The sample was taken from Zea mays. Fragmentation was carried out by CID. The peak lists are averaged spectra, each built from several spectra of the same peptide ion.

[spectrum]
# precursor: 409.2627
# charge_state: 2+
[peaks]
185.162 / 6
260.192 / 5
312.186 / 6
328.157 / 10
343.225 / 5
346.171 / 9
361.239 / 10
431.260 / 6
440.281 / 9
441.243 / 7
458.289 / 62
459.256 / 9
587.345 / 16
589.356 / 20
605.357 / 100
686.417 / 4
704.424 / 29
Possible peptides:
1. LVFPTLK (prob. 0.99)
PTMs: none; Calculated monoisotopic mass: 816.5109 Da; Intensity explained: 89%; Cleavages seen: 5 of 6
Ions assigned: y2 = 260.192, y3 = 361.239, y4 = 458.289, y5 = 605.357, y6 = 704.424, y3-H2O = 343.225, y4-H2O = 440.281, y5-H2O = 587.345, y6-H2O = 686.417, a2 = 185.162, internal PTL = 312.186, internal FPT-H2O = 328.157, internal FPT = 346.171, internal FPTL = 459.256